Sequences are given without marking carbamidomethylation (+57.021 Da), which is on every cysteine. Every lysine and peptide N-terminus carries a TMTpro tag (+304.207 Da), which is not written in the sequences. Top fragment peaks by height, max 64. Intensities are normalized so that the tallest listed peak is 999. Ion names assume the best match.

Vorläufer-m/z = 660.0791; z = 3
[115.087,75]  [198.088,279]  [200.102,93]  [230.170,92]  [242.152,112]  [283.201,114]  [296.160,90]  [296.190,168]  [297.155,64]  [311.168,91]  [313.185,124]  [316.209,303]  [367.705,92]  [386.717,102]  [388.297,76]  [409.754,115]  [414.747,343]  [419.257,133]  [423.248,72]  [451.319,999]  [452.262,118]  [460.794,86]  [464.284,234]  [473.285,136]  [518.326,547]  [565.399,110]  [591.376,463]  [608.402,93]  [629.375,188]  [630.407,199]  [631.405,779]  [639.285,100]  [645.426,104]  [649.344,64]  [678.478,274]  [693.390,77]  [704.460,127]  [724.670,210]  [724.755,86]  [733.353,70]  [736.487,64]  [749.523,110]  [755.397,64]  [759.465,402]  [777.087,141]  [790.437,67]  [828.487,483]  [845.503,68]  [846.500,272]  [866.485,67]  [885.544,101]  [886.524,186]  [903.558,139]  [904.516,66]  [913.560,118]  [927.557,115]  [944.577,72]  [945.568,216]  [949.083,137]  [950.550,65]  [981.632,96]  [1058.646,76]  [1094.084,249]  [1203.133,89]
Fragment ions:
| m/z | ion |
|---|---|
| 451.319 | y1 +K |
| 608.402 | y2 +R[Deamidated] |
| 460.794 | y5^2+ +QAI |
| 419.257 | b1 +N |
| 518.326 | b2 +V |
| 631.405 | b3 +I |
| 759.465 | b4 +Q |
| 846.500 | b5 +S |
| 945.568 | b6 +V |
| 1058.646 | b7 +L |
| 591.376 | y2-NH3 |
| 296.190 | y2-NH3^2+ |
| 704.460 | y3-NH3 |
| 903.558 | y5-NH3 |
| 828.487 | b5-H2O |
| 927.557 | b6-H2O |
| 200.102 | internal-QA |
| 242.152 | internal-IQ |
| 313.185 | internal-LQA |
Proposed peptides:
* NVIQSVLQAIR[Deamidated]K	90%
Modified residues: citrullination on R11 | Theoretical neutral mass: 1977.2232 Da | Mass error: -3.9 ppm | Explained intensity: 49% | Cleavages seen: 9 of 11 | Measured neutral mass: 1977.215 Da | Stretches of unproven order: Q8-I10

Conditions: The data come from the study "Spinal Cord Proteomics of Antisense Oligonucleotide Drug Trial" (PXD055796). The sample material stems from Homo sapiens. The sample: run type: fraction series; material: spinal cord tissue; extract: high-pH reversed-phase peptide fraction; fraction: 58. Proteolysis: trypsin. Measured on Orbitrap Astral (HCD).